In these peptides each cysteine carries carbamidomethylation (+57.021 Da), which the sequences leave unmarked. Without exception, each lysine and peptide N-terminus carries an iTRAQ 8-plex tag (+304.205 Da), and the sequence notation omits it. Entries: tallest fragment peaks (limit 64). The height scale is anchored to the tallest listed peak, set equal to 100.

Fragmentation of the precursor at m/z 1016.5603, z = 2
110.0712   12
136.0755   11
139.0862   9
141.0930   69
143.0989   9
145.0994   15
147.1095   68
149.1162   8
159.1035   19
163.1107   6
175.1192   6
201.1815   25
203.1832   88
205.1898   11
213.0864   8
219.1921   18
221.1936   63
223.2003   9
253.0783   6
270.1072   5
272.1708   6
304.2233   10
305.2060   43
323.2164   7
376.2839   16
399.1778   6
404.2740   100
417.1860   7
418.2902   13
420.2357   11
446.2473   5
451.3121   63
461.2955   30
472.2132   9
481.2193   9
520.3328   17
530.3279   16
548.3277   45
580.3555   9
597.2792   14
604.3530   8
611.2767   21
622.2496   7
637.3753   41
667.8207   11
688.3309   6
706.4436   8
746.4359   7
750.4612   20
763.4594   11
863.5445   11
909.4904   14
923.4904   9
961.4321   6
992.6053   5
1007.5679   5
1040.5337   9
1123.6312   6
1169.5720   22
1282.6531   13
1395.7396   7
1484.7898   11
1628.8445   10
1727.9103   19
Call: VGSPTYMEILGEK 0.99
Modifications: only the fixed ones; Precursor mass error: -5.5 ppm; Share of listed intensity explained: 41%; Backbone bonds with an ion: 11 of 12; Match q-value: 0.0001; Protein match: Leucine rich repeat only protein 3 (A0A2R3SJZ5); Protein positions: 318-330; Organism: Penaeus vannamei
Peak labels: [(451.31, "y1"), (580.36, "y2"), (637.38, "y3"), (750.46, "y4"), (863.54, "y5"), (1123.63, "y7"), (1484.79, "y10"), (1628.84, "y12"), (404.27, "b1"), (461.30, "b2"), (548.33, "b3"), (746.44, "b5"), (909.49, "b6"), (1040.53, "b7"), (1169.57, "b8"), (1282.65, "b9"), (1395.74, "b10"), (530.33, "b3-H2O"), (376.28, "a1"), (520.33, "a3"), (1007.57, "parent-H2O 2+"), (622.25, "internal PTYME"), (136.08, "imm Y")]

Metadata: Sample source (organism): Penaeus vannamei. Proteins were proteolysed with trypsin. For these measurements the instrument was Q Exactive HF.